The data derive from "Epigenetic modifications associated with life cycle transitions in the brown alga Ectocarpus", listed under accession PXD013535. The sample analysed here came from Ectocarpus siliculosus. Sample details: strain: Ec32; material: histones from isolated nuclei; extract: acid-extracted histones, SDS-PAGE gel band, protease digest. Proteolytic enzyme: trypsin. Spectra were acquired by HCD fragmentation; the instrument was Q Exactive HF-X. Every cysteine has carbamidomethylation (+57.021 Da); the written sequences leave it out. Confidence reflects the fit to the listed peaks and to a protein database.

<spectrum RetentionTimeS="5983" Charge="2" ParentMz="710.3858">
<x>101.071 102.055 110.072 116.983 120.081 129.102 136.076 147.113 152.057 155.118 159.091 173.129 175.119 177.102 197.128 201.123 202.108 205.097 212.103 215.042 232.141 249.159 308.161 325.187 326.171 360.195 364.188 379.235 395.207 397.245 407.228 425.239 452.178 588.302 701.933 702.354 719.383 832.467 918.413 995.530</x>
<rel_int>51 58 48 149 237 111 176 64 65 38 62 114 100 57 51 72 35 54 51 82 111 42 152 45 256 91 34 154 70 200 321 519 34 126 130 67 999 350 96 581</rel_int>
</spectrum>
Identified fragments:
719.38  y6
995.53  y8
425.24  b4
832.47  y7
407.23  b4-H2O
326.17  b3
397.25  a4
136.08  imm(Y)
308.16  b3-H2O
588.30  b5
173.13  TV-CO internal
232.14  y2
175.12  y1
360.20  y6²⁺
201.12  TV internal
395.21  y3
702.35  y6-NH3
101.07  imm(Q)
197.13  a2
212.10  PN internal
325.19  LPN internal
364.19  TVY internal
Assignment: [Gln->pyro-Glu]-QITVYLPNIYGR
Probability correct: 99%
Could also be: n/a
Molecular formula: C67H102N16O18; Theoretical neutral mass: 1418.7558 Da; Mass error: +0.9 ppm; Share of listed intensity explained: 75%; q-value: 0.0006; From protein: ATP-dependent zinc metalloprotease FtsH (ftsH, D1J722); Location: 359-370; Taxon: Ectocarpus siliculosus; Neutral mass: 1418.757 Da; Residues whose order the peaks leave open: Q1-T3, P7-I9